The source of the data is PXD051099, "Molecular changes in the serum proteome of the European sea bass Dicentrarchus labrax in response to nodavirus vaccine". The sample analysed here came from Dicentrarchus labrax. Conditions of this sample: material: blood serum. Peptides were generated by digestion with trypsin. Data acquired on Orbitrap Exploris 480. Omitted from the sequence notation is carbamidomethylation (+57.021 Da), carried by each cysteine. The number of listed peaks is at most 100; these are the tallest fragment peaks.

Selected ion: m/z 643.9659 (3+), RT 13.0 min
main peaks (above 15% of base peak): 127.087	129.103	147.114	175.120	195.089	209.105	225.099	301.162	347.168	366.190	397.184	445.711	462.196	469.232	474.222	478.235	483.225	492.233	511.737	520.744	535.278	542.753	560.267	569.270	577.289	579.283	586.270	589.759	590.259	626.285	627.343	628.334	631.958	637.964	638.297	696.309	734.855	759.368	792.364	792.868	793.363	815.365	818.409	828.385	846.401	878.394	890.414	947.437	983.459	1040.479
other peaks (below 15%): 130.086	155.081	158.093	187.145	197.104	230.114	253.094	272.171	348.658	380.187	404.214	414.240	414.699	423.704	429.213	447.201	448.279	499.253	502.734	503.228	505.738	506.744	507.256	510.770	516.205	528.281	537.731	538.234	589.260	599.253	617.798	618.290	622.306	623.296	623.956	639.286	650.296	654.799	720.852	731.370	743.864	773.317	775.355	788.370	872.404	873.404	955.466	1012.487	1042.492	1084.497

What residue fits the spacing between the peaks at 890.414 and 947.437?
It works out to 57.023, which fits glycine (G) (residue mass 57.021).

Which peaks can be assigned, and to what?
175.120 -> y1 +R, 347.168 -> y3 +GD, 462.196 -> y4 +N[Deamidated], 599.253 -> y5 +H, 696.309 -> y6 +P, 348.658 -> y6++, 793.363 -> y7 +P, 397.184 -> y7++, 890.414 -> y8 +P, 445.711 -> y8++, 947.437 -> y9 +G, 474.222 -> y9++, 1084.497 -> y10 +H, 542.753 -> y10++, 586.270 -> y11++ +S, 654.799 -> y12++ +H, 815.365 -> y15++ +PHS, 301.162 -> b3 +GSR, 535.278 -> b5 +PH, 622.306 -> b6 +S, 759.368 -> b7 +H, 380.187 -> b7++, 846.401 -> b8 +S, 423.704 -> b8++, 983.459 -> b9 +H, 492.233 -> b9++, 1040.479 -> b10 +G, 520.744 -> b10++, 569.270 -> b11++ +P, 617.798 -> b12++ +P, 734.855 -> b14++ +PH, 792.364 -> b15++ +N[Deamidated], 878.394 -> b17++ +GD, 158.093 -> y1-NH3, 775.355 -> y7-H2O, 872.404 -> y8-H2O, 828.385 -> b8-H2O, 414.699 -> b8-H2O++, 483.225 -> b9-H2O++, 511.737 -> b10-H2O++, 560.267 -> b11-H2O++, 731.370 -> a7, 818.409 -> a8, 955.466 -> a9, 1012.487 -> a10, 637.964 -> parent-H2O+++, 638.297 -> parent-NH3+++, 127.087 -> int. GP-CO, 155.081 -> int. GP, 195.089 -> int. HG, 197.104 -> int. HS-CO, 225.099 -> int. HS, 253.094 -> int. HN[Deamidated], 447.201 -> int. PPHN[Deamidated], 792.868 -> b15++ M+1, 873.404 -> y8-H2O M+1

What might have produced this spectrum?
* GSRPHSHSHGPPPHN[Deamidated]GDR	0.99